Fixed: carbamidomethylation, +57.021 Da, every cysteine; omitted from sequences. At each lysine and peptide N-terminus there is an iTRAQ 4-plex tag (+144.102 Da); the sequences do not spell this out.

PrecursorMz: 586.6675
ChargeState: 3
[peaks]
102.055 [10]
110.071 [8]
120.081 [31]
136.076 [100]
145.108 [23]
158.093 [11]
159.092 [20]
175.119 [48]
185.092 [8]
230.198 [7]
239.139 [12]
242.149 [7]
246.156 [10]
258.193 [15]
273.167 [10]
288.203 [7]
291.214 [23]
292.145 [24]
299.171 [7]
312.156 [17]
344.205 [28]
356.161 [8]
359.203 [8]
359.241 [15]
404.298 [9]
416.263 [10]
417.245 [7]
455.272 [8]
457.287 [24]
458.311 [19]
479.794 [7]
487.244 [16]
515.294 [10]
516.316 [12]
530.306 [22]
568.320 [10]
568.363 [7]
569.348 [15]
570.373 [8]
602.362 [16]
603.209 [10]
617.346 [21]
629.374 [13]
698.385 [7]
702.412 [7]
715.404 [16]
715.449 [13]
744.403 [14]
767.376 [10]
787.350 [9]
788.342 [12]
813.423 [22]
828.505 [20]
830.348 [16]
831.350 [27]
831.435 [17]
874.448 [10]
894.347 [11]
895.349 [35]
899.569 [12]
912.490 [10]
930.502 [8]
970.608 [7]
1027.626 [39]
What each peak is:
175.119 → y1 +R
417.245 → y3 +IE
516.316 → y4 +V
715.404 → y6 +QA
828.505 → y7 +L
258.193 → b1 +L
416.263 → b3 +GT
530.306 → b4 +N
629.374 → b5 +V
744.403 → b6 +D
831.435 → b7 +S
930.502 → b8 +V
158.093 → y1-NH3
569.348 → y5-H2O
698.385 → y6-NH3
813.423 → b7-H2O
912.490 → b8-H2O
230.198 → a1
299.171 → internal QAV
102.055 → imm E
145.108 → cleaved tag
Interpretation: LGTNVDSVLQAVIER
Reliability: 99%
Chemical formula: C73[13C]3H132N21[15N]O25 | Mass error: +0.1 ppm | Share of listed intensity explained: 31% | Bond coverage: 11 of 14 | From protein: Translation factor Guf1, mitochondrial (Guf1, Q8C3X4) | Protein positions: 210-224 | Neutral mass: 1756.981 Da

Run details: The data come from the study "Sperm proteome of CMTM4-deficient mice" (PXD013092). Organism: Mus musculus. Experimental condition: material: sperm; itraq mix: Cmtm4 knockout and wild type. Cleavage enzyme: trypsin. MS used: Q Exactive.